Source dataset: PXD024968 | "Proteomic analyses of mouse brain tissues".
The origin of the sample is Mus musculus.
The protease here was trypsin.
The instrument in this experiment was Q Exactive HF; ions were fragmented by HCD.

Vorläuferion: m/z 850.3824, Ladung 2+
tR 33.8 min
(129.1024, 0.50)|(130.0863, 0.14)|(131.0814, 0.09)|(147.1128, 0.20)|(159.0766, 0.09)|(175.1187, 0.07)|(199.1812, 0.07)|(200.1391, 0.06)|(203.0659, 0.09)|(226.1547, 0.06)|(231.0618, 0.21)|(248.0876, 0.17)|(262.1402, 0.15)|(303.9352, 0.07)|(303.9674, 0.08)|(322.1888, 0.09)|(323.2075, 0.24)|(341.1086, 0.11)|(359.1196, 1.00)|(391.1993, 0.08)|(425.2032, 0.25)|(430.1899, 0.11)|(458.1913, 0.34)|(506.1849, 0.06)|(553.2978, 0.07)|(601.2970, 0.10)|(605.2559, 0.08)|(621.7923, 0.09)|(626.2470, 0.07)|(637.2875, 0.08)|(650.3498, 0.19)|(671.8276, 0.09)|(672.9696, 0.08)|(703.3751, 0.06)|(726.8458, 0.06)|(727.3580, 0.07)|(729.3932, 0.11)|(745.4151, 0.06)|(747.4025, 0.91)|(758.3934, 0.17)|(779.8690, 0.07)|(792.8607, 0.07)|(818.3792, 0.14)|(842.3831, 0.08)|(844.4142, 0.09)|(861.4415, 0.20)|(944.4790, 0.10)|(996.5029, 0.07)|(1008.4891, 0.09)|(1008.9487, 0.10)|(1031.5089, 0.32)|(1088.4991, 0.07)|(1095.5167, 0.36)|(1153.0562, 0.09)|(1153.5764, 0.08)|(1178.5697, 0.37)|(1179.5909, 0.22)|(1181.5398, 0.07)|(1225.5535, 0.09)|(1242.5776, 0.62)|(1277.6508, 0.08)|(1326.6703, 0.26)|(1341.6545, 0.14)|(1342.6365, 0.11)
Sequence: DDQVFSM(ox)NPPKYDK
Confidence in the match: very strong
Modified residues: oxidation on M7 | Precursor mass error: -3.3 ppm | Matched intensity: 68% | Species: Mus musculus | Observed mass: 1698.750 Da
Annotation:
* 129.1024 = y1-H2O
* 130.0863 = y1-NH3
* 147.1128 = y1
* 203.0659 = a2
* 226.1547 = int. PK
* 231.0618 = b2
* 262.1402 = y2
* 323.2075 = int. PPK
* 341.1086 = b3-H2O
* 359.1196 = b3
* 425.2032 = y3
* 430.1899 = a4
* 458.1913 = b4
* 553.2978 = y4
* 601.2970 = int. PPKYD
* 605.2559 = b5
* 621.7923 = y10^2
* 650.3498 = y5
* 726.8458 = y12-NH3^2
* 729.3932 = y6-H2O
* 747.4025 = y6
* 792.8607 = y13^2
* 844.4142 = y7-NH3
* 861.4415 = y7
* 944.4790 = y8-CH4SO
* 1008.4891 = y8
* 1031.5089 = y9-CH4SO
* 1095.5167 = y9
* 1225.5535 = y10-NH3
* 1242.5776 = y10
* 1277.6508 = y11-CH4SO
* 1341.6545 = y11